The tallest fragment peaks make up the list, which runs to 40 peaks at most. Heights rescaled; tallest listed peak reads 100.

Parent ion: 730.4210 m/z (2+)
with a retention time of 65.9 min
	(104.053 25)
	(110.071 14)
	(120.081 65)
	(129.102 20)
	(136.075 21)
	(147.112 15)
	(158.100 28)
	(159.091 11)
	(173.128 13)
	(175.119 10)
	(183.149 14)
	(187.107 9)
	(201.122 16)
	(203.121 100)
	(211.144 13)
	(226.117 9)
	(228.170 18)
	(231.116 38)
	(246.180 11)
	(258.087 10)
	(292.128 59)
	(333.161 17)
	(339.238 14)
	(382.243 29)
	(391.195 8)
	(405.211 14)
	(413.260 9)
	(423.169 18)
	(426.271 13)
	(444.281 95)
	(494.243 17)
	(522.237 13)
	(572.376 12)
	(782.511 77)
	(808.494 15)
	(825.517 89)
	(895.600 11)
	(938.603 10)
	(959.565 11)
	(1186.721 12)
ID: MVSGFIPLK(carb)PTVK (70%)
Peak labels:
ion	m/z
y1	147.112
y2	246.180
y4	444.281
y7	825.517
y7^2	413.260
y8	938.603
b2	231.116
b5	522.237
y1-H2O	129.102
y2-H2O	228.170
y4-H2O	426.271
y7-NH3	808.494
a2	203.121
a5	494.243
int TV-CO	173.128
int IP-CO	183.149
int VS	187.107
int TV	201.122
int IP	211.144
int SGF	292.128
int PLK(carb)	382.243
int VSGF	391.195
int SGFI	405.211
imm. M	104.053
imm. F	120.081

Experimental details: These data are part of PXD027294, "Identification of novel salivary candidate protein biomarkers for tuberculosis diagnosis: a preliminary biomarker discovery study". Organism: Homo sapiens. Experimental condition: material: saliva. Enzyme used for proteolysis: trypsin. Run on Q Exactive, fragmented with HCD.